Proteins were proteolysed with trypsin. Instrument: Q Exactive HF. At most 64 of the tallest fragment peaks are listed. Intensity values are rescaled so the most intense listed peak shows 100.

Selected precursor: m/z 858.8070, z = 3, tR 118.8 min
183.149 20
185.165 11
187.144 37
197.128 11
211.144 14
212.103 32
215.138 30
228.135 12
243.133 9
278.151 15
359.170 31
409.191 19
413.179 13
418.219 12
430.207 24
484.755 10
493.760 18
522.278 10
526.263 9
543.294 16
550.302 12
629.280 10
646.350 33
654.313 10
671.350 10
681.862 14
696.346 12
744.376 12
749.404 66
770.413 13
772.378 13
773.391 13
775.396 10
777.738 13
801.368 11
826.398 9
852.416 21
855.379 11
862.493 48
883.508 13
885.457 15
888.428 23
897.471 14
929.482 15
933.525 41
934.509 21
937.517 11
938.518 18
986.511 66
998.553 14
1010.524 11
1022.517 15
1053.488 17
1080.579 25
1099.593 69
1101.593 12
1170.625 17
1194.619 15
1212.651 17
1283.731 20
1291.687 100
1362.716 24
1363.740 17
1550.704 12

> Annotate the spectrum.
278.15 -> y2 +MK, 409.19 -> y3 +M, 522.28 -> y4 +L, 749.40 -> y7 +GAV, 862.49 -> y8 +L, 933.53 -> y9 +A, 1080.58 -> y10 +F, 1194.62 -> y11 +N, 1291.69 -> y12 +P, 646.35 -> y12 2+, 1362.72 -> y13 +A, 681.86 -> y13 2+, 215.14 -> b2 +TL, 986.51 -> b10, 493.76 -> b10 2+, 1099.59 -> b11 +I, 550.30 -> b11 2+, 1283.73 -> b13 +IA, 197.13 -> b2-H2O, 897.47 -> b9-H2O, 484.76 -> b10-H2O 2+, 1363.74 -> b14-NH3, 187.14 -> a2, 212.10 -> internal PN, 228.14 -> internal GIG, 359.17 -> internal PNF, 430.21 -> internal APNF, 543.29 -> internal PNFAL

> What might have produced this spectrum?
TLTEDKGIGAIIAPNFALGAVLMMK
Confidence: 99%

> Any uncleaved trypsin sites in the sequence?
Missed cleavages: 1; C-terminal to K6.

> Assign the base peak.
The signal at m/z 1291.687 is annotated y12: the last 12 residues (PNFALGAVLMMK), charge 1+.

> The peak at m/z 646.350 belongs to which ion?
The peak at m/z 646.350 is y12 2+: the last 12 residues (PNFALGAVLMMK), charge 2+.